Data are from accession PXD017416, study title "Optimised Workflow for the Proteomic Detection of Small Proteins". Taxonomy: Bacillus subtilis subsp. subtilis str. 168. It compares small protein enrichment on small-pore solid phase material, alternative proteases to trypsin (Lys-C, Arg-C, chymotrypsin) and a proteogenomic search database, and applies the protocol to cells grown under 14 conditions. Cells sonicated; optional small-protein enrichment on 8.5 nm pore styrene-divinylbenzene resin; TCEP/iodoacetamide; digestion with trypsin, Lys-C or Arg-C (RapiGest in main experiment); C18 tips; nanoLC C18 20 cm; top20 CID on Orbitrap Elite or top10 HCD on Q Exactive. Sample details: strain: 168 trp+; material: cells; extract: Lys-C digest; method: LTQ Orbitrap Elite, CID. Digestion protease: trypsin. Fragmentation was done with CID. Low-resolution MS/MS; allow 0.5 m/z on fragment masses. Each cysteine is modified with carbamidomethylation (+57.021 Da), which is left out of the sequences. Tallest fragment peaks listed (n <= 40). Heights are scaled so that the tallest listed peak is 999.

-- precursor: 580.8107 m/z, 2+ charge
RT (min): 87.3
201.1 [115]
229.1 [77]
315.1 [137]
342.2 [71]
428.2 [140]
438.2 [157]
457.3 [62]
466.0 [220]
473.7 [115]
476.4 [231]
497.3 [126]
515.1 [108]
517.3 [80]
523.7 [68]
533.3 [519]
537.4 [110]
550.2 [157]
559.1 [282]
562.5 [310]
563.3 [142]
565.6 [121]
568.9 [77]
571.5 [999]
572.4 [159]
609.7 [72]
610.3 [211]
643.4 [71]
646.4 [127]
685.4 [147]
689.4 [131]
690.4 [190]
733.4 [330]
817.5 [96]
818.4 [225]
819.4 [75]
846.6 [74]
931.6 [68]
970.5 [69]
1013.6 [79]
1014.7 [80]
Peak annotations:
- 476.4: y4
- 533.3: y5 +G
- 646.4: y6 +L
- 733.4: y7 +S
- 846.6: y8 +L
- 523.7: y10^2 +AE
- 315.1: b3 +(carb)-AAE
- 428.2: b4 +L
- 685.4: b7 +SLG
- 1014.7: b10 +ETV
- 229.1: y2-17
- 497.3: b5-18
- 610.3: b6-18
- 515.1: b5 or y10-18^2
- 571.5: p-18^2
Best candidate: (carb)-AAELSLGETVK (0.90)
Elemental formula: C49H85N13O19 | Theoretical neutral mass: 1159.6085 Da | Protein: Sulfate adenylyltransferase (sat, O34764)